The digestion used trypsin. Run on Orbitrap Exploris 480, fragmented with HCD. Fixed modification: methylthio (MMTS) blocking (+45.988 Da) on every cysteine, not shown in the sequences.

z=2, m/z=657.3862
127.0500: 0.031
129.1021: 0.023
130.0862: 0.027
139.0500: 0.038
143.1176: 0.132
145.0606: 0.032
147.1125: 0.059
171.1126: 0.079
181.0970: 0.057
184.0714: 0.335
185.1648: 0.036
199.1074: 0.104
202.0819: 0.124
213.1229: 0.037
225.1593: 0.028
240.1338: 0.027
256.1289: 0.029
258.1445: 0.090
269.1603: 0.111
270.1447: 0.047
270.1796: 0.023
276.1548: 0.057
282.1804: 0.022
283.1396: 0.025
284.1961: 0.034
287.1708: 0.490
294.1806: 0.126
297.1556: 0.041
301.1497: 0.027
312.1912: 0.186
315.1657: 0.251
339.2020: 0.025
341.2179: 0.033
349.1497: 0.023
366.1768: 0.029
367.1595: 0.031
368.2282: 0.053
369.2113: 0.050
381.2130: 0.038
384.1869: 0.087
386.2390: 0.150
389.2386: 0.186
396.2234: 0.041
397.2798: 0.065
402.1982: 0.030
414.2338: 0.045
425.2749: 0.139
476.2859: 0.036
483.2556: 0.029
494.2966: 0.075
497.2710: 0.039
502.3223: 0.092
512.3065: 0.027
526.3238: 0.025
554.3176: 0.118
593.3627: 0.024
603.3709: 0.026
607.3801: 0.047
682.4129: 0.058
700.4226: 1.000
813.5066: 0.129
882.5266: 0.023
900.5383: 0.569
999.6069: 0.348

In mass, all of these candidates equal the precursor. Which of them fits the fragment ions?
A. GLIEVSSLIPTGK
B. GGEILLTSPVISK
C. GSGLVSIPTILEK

Result: C, GSGLVSIPTILEK.

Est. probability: 0.99
Peak identities: 700.4226 is y6; 900.5383 is y8; 287.1708 is a4; 999.6069 is y9; 184.0714 is b3-H2O; 315.1657 is b4; 389.2386 is y3; 312.1912 is int IPT; 386.2390 is a5; 425.2749 is int IPTI; 143.1176 is int GL-CO; 813.5066 is y7; 294.1806 is int IPT-H2O; 202.0819 is b3; 554.3176 is int PTILE; 199.1074 is int PT; 502.3223 is y4; 258.1445 is y2-H2O; 171.1126 is int GL; 147.1125 is y1; 682.4129 is y6-H2O; 181.0970 is int PT-H2O; 276.1548 is y2; 414.2338 is b5; 297.1556 is b4-H2O; 396.2234 is b5-H2O; 145.0606 is b2; 127.0500 is b2-H2O; 483.2556 is b6-H2O; 130.0862 is y1-NH3; 603.3709 is y5; 270.1796 is int GLV; 129.1021 is y1-H2O; 882.5266 is y8-H2O